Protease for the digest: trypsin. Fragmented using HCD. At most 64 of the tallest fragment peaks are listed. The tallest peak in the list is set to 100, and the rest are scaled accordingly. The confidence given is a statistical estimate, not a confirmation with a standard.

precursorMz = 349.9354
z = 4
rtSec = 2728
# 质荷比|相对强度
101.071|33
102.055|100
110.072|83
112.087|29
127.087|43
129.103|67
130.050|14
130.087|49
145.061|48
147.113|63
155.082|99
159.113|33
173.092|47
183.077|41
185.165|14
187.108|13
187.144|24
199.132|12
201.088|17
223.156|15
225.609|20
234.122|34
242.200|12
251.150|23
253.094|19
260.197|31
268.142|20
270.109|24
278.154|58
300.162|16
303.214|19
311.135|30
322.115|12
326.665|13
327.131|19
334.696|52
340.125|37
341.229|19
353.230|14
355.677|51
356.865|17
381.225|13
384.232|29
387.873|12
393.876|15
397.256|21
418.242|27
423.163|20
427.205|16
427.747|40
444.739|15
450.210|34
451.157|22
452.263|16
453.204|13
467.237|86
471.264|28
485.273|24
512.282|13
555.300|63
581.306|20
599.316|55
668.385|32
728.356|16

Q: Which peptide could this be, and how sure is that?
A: EAQRIAESN[Deamidated]HIK [confident, 99%]

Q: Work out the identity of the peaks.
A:
  147.11 y1
  260.20 y2
  397.26 y3
  199.13 y3²⁺
  512.28 y4
  599.32 y5
  300.16 y5²⁺
  728.36 y6
  356.87 y9³⁺
  201.09 b2
  129.10 y1-H2O
  130.09 y1-NH3
  355.68 y6-H2O²⁺
  183.08 b2-H2O
  311.14 b3-H2O
  467.24 b4-H2O
  234.12 b4-H2O²⁺
  581.31 b5-NH3
  102.06 a1
  173.09 a2
  322.12 SN[Deamidated]H-H2O internal
  340.13 SN[Deamidated]H internal
  341.23 RIA internal
  101.07 imm Q
  110.07 imm H
  112.09 imm R-NH3

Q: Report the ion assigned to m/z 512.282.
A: m/z: 512.282 | Ion: y4 | Description: the last 4 residues (NHIK), charge 1+